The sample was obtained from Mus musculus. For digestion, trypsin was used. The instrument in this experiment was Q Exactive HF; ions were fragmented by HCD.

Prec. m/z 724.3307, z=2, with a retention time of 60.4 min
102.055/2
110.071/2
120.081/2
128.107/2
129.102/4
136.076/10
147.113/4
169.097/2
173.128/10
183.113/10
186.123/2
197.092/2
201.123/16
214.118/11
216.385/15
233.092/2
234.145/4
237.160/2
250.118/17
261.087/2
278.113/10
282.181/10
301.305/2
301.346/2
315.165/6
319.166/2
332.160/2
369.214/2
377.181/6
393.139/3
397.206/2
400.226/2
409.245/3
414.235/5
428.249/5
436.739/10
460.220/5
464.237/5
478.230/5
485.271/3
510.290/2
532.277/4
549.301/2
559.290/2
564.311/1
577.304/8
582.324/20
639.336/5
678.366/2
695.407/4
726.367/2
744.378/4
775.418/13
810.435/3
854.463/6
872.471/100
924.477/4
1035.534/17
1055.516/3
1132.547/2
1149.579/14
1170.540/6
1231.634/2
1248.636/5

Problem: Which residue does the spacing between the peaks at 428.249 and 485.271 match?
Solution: The spacing of 57.022 matches glycine (G), whose residue mass is 57.021.

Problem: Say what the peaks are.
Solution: 129.10 -> y1-H2O, 136.08 -> imm Y, 147.11 -> y1, 234.15 -> y2, 250.12 -> a2, 261.09 -> b2-NH3, 278.11 -> b2, 393.14 -> b3, 397.21 -> y8-NH3 2+, 428.25 -> y4, 485.27 -> y5, 564.31 -> y6-H2O, 582.32 -> y6, 695.41 -> y7, 810.44 -> y8, 924.48 -> y9, 1055.52 -> y10, 1170.54 -> y11

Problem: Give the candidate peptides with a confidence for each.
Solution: NYDMNDLPGPPSK
Confidence in the match: firm, 99%
Alternative assignments: -